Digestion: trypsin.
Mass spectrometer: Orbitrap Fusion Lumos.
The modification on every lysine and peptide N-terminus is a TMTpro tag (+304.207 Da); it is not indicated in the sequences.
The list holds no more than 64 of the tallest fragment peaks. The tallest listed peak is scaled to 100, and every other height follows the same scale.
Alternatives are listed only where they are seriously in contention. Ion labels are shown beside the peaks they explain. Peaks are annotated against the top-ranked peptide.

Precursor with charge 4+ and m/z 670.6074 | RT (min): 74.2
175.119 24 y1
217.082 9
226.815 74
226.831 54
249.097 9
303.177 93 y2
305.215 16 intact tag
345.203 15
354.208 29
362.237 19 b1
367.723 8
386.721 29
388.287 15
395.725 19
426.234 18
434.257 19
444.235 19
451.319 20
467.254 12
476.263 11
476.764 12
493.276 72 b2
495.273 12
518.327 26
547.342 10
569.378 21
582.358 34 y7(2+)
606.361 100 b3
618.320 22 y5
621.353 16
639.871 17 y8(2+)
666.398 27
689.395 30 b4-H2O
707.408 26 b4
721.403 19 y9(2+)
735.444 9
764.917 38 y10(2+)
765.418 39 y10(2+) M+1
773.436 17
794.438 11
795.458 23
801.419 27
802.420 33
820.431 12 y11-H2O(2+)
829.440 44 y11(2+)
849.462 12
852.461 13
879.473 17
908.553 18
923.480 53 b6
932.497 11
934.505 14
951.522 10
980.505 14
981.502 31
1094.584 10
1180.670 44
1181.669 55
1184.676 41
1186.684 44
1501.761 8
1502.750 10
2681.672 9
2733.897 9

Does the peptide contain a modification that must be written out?
The answer is no.

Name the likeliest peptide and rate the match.
- GMLTTDVESYDKLSLDQR: 99%